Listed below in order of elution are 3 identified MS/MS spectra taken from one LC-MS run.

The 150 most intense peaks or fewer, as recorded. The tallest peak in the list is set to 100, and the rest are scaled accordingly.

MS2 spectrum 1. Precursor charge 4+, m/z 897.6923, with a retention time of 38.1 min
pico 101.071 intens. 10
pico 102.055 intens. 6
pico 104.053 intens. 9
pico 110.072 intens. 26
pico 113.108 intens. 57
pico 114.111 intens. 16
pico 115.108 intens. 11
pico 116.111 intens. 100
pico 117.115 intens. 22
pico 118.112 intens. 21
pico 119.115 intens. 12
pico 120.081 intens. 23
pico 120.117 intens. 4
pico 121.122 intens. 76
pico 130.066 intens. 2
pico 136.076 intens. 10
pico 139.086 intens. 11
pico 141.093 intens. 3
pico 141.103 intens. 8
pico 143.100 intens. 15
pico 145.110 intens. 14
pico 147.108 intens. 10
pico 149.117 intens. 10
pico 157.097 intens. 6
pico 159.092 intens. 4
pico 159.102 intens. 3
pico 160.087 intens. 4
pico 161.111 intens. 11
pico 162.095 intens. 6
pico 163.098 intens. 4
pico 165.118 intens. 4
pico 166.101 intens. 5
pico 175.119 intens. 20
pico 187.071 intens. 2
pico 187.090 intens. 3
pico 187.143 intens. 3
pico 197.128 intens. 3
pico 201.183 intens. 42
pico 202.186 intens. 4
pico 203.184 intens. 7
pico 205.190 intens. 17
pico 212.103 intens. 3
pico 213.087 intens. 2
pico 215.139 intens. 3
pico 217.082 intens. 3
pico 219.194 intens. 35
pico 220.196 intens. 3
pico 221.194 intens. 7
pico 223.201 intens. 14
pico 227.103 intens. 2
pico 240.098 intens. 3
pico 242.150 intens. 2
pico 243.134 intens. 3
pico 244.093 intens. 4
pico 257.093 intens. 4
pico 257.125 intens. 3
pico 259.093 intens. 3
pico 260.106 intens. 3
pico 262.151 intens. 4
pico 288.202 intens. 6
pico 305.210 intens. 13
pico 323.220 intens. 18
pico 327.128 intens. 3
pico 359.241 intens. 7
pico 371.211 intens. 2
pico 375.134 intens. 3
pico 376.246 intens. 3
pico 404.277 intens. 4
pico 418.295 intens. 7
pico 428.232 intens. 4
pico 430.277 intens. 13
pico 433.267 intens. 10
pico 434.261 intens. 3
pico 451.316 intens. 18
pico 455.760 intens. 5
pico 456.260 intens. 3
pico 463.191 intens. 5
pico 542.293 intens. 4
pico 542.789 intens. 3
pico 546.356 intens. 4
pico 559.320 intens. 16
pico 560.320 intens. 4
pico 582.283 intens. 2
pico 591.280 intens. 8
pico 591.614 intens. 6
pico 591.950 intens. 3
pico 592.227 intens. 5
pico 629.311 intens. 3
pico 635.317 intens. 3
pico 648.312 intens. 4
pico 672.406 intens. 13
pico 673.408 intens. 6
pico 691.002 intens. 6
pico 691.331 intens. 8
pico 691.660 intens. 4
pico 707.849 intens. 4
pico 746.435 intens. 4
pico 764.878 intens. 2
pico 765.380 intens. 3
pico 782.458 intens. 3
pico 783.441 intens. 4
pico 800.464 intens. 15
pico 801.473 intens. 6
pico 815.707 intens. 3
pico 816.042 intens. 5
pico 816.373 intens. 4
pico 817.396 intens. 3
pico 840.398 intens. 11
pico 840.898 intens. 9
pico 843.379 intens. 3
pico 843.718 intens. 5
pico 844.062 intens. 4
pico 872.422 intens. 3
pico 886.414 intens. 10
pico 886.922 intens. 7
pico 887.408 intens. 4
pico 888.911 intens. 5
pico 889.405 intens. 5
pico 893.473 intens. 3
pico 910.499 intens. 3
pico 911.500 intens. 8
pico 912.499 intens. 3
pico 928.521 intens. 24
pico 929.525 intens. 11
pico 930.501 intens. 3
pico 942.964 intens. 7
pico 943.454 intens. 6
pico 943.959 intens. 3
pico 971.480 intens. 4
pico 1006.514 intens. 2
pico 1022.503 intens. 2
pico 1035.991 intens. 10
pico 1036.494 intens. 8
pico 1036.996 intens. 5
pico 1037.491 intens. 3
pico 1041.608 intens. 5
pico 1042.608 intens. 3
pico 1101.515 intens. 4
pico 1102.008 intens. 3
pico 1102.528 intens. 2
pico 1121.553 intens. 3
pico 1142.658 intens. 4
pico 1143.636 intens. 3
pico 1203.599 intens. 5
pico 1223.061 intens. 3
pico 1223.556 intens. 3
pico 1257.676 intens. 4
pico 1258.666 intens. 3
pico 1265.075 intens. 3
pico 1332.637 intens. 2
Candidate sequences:
1. (itraq8)-QIAEMEDRHNNEIGEMQDTIQQLEAALR via the M+1 peak, probability 98%
Intensity explained: 59%; Backbone bonds with an ion: 23 of 27; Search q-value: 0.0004; Taxon: Acanthochromis polyacanthus; Neutral mass: 3586.740 Da (M+1 peak); Order not fixed by the main ion series: A3-E4, M5-E6, R8-H9, N11-E12
Peak labels:
116.111,reporter ion
121.122,reporter ion
113.108,reporter ion
110.072,immonium H
928.521,y8
117.115,reporter ion
118.112,reporter ion
175.119,y1
114.111,reporter ion
559.320,y5
800.464,y7
672.406,y6
430.277,y4
305.210,cleaved tag
119.115,reporter ion
929.525,y8 M+1
115.108,reporter ion
433.267,b1
101.071,immonium Q
886.414,b12^2+
1035.991,b15^2+
104.053,immonium M
1036.494,b15^2+ M+1
911.500,y8-NH3
591.280,b12^3+
691.331,b15^3+ M+1
942.964,b13^2+
886.922,b12^2+ M+1
359.241,y3
691.002,b15^3+
591.614,b12^3+ M+1
288.202,y2
801.473,y7 M+1
102.055,immonium E
673.408,y6 M+1
1041.608,y9
816.042,b18^3+ M+1
455.760,y8-H2O^2+
1036.996,b15^2+ M+2
816.373,b18^3+ M+2
1142.658,y10
1257.676,y11
542.293,y5-NH3
971.480,b14^2+
691.660,b15^3+ M+2
783.441,y7-NH3
546.356,b2
746.435,b4
707.849,b9^2+
560.320,y5 M+1
120.117,reporter ion
1101.515,b16^2+
456.260,y8-H2O^2+ M+1
1121.553,b7
1042.608,y9 M+1
1223.061,b18^2+
1102.008,b16^2+ M+1
815.707,b18^3+
782.458,y7-H2O
1037.491,b15^2+ M+3
912.499,y8-NH3 M+1
1223.556,b18^2+ M+1
910.499,y8-H2O
375.134,int(MQD)
591.950,b12^3+ M+2
765.380,b10^2+ M+1
764.878,b10^2+
1006.514,b6

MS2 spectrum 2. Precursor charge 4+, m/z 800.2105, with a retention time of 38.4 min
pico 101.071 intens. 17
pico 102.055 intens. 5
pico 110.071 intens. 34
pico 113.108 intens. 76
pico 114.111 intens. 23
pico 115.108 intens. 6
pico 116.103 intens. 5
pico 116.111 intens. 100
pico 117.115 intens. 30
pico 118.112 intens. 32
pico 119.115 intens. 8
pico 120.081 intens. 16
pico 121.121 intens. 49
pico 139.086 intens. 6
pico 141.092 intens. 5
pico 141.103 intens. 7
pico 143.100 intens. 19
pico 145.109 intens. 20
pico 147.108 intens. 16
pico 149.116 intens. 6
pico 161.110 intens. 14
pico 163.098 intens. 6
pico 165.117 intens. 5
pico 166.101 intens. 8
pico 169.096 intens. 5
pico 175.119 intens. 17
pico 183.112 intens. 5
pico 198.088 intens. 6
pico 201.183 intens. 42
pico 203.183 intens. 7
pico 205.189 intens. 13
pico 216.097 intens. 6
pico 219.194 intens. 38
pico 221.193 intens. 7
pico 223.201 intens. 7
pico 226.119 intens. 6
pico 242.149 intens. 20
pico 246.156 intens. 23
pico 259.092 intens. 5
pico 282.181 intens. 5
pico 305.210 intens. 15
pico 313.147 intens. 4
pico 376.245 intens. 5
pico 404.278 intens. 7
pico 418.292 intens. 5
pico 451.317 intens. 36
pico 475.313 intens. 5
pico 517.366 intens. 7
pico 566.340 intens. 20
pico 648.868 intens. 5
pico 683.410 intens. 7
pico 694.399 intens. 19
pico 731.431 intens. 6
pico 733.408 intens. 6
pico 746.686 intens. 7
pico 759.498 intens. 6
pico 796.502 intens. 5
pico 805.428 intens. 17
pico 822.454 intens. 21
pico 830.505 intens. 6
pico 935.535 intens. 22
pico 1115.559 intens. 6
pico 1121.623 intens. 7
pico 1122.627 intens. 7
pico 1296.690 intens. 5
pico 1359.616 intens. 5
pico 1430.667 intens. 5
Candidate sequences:
1. (itraq8)-AVAHINDTLGPALIQSGISVLQQDK(itraq8) via the M+1 peak, probability 85%
Intensity explained: 59%; Backbone bonds with an ion: 11 of 24; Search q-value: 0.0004; Taxon: Acanthochromis polyacanthus; Neutral mass: 3196.813 Da (M+1 peak); Order not fixed by the main ion series: A3-H4, N6-G10, P11-I18, S19-V20
Peak labels:
116.111,reporter ion
113.108,reporter ion
121.121,reporter ion
451.317,y1
110.071,immonium H
118.112,reporter ion
117.115,reporter ion
114.111,reporter ion
935.535,y5
822.454,y4
566.340,y2
694.399,y3
101.071,immonium Q
805.428,y4-NH3
305.210,cleaved tag
119.115,reporter ion
683.410,b4
1121.623,y7
1122.627,y7 M+1
226.119,int(GPA)
115.108,reporter ion
1296.690,b10
282.181,int(PAL)
796.502,b5
116.103,reporter ion
648.868,b10^2+
475.313,b2
376.245,b1

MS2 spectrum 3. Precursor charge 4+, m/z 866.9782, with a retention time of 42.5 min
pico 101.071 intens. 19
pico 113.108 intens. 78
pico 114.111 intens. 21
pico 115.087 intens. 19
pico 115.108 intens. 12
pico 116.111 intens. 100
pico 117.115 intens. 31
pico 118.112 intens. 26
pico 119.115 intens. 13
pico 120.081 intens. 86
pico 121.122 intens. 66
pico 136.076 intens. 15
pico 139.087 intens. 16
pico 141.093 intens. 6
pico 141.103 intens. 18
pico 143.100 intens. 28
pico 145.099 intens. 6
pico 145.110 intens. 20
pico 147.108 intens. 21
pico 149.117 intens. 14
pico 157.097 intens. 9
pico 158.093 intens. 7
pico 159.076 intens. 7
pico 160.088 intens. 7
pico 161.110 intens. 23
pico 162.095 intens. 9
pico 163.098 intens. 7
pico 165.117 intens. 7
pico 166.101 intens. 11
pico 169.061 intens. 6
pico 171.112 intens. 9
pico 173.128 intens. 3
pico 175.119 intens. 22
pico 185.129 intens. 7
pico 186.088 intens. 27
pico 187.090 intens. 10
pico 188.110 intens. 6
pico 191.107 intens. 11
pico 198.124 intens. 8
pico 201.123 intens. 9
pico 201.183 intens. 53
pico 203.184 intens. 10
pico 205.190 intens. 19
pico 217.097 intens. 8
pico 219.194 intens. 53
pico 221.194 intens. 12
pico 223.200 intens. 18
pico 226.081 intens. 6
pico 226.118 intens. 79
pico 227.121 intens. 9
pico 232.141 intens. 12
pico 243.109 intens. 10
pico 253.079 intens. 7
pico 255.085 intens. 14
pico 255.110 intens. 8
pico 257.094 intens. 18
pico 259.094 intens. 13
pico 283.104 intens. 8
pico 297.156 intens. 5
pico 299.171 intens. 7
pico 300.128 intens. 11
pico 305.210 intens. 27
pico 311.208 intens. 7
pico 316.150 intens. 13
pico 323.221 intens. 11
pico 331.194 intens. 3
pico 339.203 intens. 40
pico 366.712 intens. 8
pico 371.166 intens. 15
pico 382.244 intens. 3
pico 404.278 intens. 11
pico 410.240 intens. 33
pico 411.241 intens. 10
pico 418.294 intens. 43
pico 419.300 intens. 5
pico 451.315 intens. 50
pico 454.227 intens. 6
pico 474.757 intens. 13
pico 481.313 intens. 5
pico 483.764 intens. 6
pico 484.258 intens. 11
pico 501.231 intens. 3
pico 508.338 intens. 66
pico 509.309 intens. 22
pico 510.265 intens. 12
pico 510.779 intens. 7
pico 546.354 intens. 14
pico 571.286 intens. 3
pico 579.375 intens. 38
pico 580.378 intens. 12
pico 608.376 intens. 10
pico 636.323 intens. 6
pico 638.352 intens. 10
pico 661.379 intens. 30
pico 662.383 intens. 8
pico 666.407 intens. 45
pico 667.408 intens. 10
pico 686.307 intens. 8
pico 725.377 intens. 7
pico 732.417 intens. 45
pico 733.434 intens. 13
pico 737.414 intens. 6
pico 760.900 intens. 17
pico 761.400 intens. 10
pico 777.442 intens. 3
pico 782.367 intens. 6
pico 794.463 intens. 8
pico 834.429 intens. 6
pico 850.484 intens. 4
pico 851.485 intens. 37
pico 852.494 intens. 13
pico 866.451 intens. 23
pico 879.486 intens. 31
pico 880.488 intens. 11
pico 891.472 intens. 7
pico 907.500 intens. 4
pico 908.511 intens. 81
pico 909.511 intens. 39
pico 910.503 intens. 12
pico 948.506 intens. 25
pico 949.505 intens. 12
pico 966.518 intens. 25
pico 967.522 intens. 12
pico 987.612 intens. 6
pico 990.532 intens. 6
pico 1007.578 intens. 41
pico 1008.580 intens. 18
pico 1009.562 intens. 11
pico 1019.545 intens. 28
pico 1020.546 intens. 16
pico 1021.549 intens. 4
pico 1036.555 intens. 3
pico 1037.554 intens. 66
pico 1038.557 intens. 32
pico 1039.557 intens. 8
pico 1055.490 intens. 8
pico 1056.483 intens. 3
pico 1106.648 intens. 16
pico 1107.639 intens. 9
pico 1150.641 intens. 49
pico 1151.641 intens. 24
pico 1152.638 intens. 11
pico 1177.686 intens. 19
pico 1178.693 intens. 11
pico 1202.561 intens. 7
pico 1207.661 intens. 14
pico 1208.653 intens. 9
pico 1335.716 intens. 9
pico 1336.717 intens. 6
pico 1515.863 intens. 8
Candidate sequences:
1. (itraq8)-LQDAFSAIGQNASLDLPQIAVVGGQSAGK(itraq8) via the M+1 peak, probability 90%
2. (itraq8)-LQDAFSAIGQNASLDLPQ(deam)IAVVGGQSAGK(itraq8), probability 5%
A deamidated peptide is hard to tell from a heavier isotope of the unmodified one.
Intensity explained: 67%; Backbone bonds with an ion: 21 of 28; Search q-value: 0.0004; Taxon: Acanthochromis polyacanthus; Neutral mass: 3463.884 Da (M+1 peak); Order not fixed by the main ion series: N11-L16, P17-I19
Peak labels (best match):
116.111,reporter ion
908.511,y7
226.118,int(PQ)
113.108,reporter ion
508.338,y2
121.122,reporter ion
1037.554,b7
451.315,y1
1150.641,b8
666.407,y4
732.417,b4
418.294,b1
1007.578,y8
339.203,int(LPQ)
909.511,y7 M+1
579.375,y3
851.485,y6
410.240,int(PQIA)
1038.557,b7 M+1
879.486,b5
117.115,reporter ion
661.379,b3
1019.545,b7-H2O
186.088,int(GQ)
305.210,cleaved tag
118.112,reporter ion
966.518,b6
948.506,b6-H2O
1151.641,b8 M+1
509.309,int(PQIAV)
114.111,reporter ion
1177.686,y10
101.071,immonium Q
1008.580,y8 M+1
1106.648,y9
1020.546,b7-H2O M+1
371.166,int(GQNA)
546.354,b2
1207.661,b9
316.150,int(SLD)
852.494,y6 M+1
119.115,reporter ion
115.108,reporter ion
949.505,b6-H2O M+1
967.522,b6 M+1
580.378,y3 M+1
1009.562,a7
1152.638,b8 M+2
300.128,int(GQN)
880.488,b5 M+1
1178.693,y10 M+1
411.241,int(PQIA) M+1
667.408,y4 M+1
608.376,int(PQIAVV)
243.109,int(QN)
187.090,int(GQ) M+1
201.123,int(SL)
171.112,int(IG)
157.097,int(VG)
1335.716,b10
227.121,int(PQ) M+1
662.383,b3 M+1
198.124,int(PQ-CO)
1039.557,b7 M+2
794.463,y5
1515.863,y13
185.129,int(AI)
158.093,int(GQ-CO)
891.472,y7-NH3
159.076,int(SA)
299.171,int(IGQ)
1336.717,b10 M+1
454.227,int(DLPQ)
419.300,b1 M+1
1021.549,b7-H2O M+2
173.128,int(SL-CO)
777.442,y5-NH3

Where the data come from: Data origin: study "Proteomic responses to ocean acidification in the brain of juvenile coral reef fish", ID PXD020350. The sample was taken from Acanthochromis polyacanthus. The study examines how elevated CO2 (short-term, long-term developmental and inter-generational exposure) affects the brain proteome of 5-week-old juvenile spiny damselfish whose parents were either behaviourally sensitive or tolerant to elevated CO2. Pools of three brains per treatment and parental phenotype were labelled with iTRAQ 8-plex, giving two experiments (two family lines) each mixing four CO2 treatments for two parental phenotypes. Sample details: material: whole brain; time: juvenile, 5 weeks old; extract: protein, tryptic peptides, SCX fractionated; mixed channels: control and elevated CO2 (short-term, long-term, inter-generational) for sensitive and tolerant parental phenotypes. Proteolysis: trypsin. MS used: Q Exactive HF.